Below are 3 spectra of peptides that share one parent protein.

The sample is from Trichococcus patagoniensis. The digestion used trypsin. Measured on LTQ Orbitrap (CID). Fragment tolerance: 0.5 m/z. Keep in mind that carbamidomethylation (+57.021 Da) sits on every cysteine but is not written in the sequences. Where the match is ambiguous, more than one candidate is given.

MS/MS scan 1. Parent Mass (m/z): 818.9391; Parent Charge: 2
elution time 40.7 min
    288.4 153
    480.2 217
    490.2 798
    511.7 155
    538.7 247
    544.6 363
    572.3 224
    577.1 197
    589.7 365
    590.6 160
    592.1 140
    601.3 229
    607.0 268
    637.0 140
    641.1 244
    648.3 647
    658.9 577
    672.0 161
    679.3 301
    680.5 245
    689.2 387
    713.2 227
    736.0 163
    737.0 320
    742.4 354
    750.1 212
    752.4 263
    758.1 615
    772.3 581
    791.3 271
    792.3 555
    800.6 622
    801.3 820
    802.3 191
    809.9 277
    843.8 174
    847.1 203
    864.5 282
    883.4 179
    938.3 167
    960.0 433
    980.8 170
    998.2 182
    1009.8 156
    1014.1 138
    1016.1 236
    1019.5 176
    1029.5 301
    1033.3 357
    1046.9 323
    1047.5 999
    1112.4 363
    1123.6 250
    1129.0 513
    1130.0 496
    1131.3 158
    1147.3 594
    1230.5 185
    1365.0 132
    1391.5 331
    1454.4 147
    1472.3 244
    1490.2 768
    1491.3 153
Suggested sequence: FLSEISLNDQPFVK (prob. 99%)
Fragment assignments:
    288.4 153 (?)
    480.2 217 (?)
    490.2 798 (y4)
    511.7 155 (?)
    538.7 247 (?)
    544.6 363 (?)
    572.3 224 (b5-H2O)
    577.1 197 (?)
    589.7 365 (?)
    590.6 160 (?)
    592.1 140 (?)
    601.3 229 (y5-NH3)
    607.0 268 (?)
    637.0 140 (?)
    641.1 244 (?)
    648.3 647 (?)
    658.9 577 (?)
    672.0 161 (?)
    679.3 301 (?)
    680.5 245 (?)
    689.2 387 (y12++)
    713.2 227 (?)
    736.0 163 (?)
    737.0 320 (?)
    742.4 354 (?)
    750.1 212 (?)
    752.4 263 (?)
    758.1 615 (?)
    772.3 581 (b7-H2O)
    791.3 271 (?)
    792.3 555 (?)
    800.6 622 (?)
    801.3 820 (?)
    802.3 191 (?)
    809.9 277 (parent-H2O++)
    843.8 174 (?)
    847.1 203 (y7)
    864.5 282 (?)
    883.4 179 (?)
    938.3 167 (?)
    960.0 433 (?)
    980.8 170 (?)
    998.2 182 (?)
    1009.8 156 (?)
    1014.1 138 (?)
    1016.1 236 (?)
    1019.5 176 (b9)
    1029.5 301 (?)
    1033.3 357 (?)
    1046.9 323 (?)
    1047.5 999 (y9)
    1112.4 363 (?)
    1123.6 250 (?)
    1129.0 513 (?)
    1130.0 496 (?)
    1131.3 158 (?)
    1147.3 594 (b10)
    1230.5 185 (?)
    1365.0 132 (?)
    1391.5 331 (b12)
    1454.4 147 (?)
    1472.3 244 (?)
    1490.2 768 (?)
    1491.3 153 (?)

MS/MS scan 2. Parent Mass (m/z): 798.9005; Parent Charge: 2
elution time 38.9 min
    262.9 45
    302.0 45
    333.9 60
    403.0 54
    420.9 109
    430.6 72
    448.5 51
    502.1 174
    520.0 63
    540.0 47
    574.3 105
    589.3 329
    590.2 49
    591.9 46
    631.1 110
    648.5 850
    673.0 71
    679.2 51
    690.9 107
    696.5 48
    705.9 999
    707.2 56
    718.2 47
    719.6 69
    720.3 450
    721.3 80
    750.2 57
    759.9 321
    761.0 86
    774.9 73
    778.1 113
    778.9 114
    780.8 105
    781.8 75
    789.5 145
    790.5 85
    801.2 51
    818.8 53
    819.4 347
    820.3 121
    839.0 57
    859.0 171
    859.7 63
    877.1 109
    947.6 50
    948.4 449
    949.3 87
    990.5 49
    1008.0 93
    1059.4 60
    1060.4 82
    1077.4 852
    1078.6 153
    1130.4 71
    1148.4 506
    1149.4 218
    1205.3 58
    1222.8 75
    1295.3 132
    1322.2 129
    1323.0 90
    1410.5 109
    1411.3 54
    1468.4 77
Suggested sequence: SVDFAEEVMSQVKK (prob. 99%)
Fragment assignments:
    262.9 45 (?)
    302.0 45 (b3)
    333.9 60 (?)
    403.0 54 (?)
    420.9 109 (a4)
    430.6 72 (?)
    448.5 51 (?)
    502.1 174 (y4 or b5-H2O)
    520.0 63 (b5)
    540.0 47 (?)
    574.3 105 (?)
    589.3 329 (y5)
    590.2 49 (y5 isotope)
    591.9 46 (?)
    631.1 110 (b6-H2O)
    648.5 850 (y11++)
    673.0 71 (?)
    679.2 51 (?)
    690.9 107 (?)
    696.5 48 (?)
    705.9 999 (y12++)
    707.2 56 (?)
    718.2 47 (?)
    719.6 69 (?)
    720.3 450 (y6)
    721.3 80 (y6 isotope)
    750.2 57 (a7)
    759.9 321 (?)
    761.0 86 (?)
    774.9 73 (?)
    778.1 113 (b7)
    778.9 114 (?)
    780.8 105 (?)
    781.8 75 (?)
    789.5 145 (parent-H2O++)
    790.5 85 (?)
    801.2 51 (y7-H2O)
    818.8 53 (?)
    819.4 347 (y7)
    820.3 121 (y7 isotope)
    839.0 57 (?)
    859.0 171 (?)
    859.7 63 (?)
    877.1 109 (b8)
    947.6 50 (?)
    948.4 449 (y8)
    949.3 87 (y8 isotope)
    990.5 49 (?)
    1008.0 93 (?)
    1059.4 60 (y9-H2O)
    1060.4 82 (y9-NH3)
    1077.4 852 (y9)
    1078.6 153 (?)
    1130.4 71 (y10-H2O)
    1148.4 506 (y10)
    1149.4 218 (y10 isotope)
    1205.3 58 (b11-H2O)
    1222.8 75 (?)
    1295.3 132 (y11)
    1322.2 129 (b12)
    1323.0 90 (b12 isotope)
    1410.5 109 (y12)
    1411.3 54 (?)
    1468.4 77 (?)

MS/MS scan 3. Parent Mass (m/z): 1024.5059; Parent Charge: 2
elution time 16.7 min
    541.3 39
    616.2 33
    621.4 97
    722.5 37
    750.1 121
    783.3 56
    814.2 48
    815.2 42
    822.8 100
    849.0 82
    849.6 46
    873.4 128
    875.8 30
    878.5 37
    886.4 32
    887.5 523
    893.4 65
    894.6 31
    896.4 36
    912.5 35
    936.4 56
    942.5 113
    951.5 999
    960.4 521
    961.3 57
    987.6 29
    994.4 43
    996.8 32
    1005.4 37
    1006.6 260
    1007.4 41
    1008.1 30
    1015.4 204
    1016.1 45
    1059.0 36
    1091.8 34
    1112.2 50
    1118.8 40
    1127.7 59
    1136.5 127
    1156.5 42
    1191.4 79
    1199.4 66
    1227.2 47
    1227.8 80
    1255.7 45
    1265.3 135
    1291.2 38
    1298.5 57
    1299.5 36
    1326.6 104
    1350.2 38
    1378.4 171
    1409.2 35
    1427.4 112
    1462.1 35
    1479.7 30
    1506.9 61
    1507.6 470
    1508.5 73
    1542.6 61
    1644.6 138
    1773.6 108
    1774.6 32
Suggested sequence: YVSRDEVSAEELEHEKK (prob. 99%)
Fragment assignments:
    541.3 39 (y4)
    616.2 33 (?)
    621.4 97 (b5)
    722.5 37 (?)
    750.1 121 (b6)
    783.3 56 (y6)
    814.2 48 (?)
    815.2 42 (?)
    822.8 100 (b14++)
    849.0 82 (b7)
    849.6 46 (?)
    873.4 128 (?)
    875.8 30 (?)
    878.5 37 (?)
    886.4 32 (?)
    887.5 523 (b15++)
    893.4 65 (y15++)
    894.6 31 (?)
    896.4 36 (?)
    912.5 35 (y7)
    936.4 56 (b8)
    942.5 113 (?)
    951.5 999 (b16++)
    960.4 521 (?)
    961.3 57 (?)
    987.6 29 (?)
    994.4 43 (?)
    996.8 32 (?)
    1005.4 37 (?)
    1006.6 260 (?)
    1007.4 41 (?)
    1008.1 30 (?)
    1015.4 204 (parent-H2O++)
    1016.1 45 (?)
    1059.0 36 (?)
    1091.8 34 (?)
    1112.2 50 (?)
    1118.8 40 (?)
    1127.7 59 (?)
    1136.5 127 (b10)
    1156.5 42 (?)
    1191.4 79 (?)
    1199.4 66 (y10)
    1227.2 47 (?)
    1227.8 80 (?)
    1255.7 45 (?)
    1265.3 135 (b11)
    1291.2 38 (?)
    1298.5 57 (y11)
    1299.5 36 (y11 isotope)
    1326.6 104 (?)
    1350.2 38 (?)
    1378.4 171 (b12)
    1409.2 35 (?)
    1427.4 112 (y12)
    1462.1 35 (?)
    1479.7 30 (?)
    1506.9 61 (?)
    1507.6 470 (b13)
    1508.5 73 (b13 isotope)
    1542.6 61 (y13)
    1644.6 138 (b14)
    1773.6 108 (b15)
    1774.6 32 (b15 isotope)

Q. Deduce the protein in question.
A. Elongation factor Ts (tsf, A0A2T5IK99).

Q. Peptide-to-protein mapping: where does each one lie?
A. YVSRDEVSAEELEHEKK (191-207), FLSEISLNDQPFVK (234-247), SVDFAEEVMSQVKK (280-293).

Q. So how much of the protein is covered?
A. Of the 293 residues in the protein, the peptides cover 45, or 15%.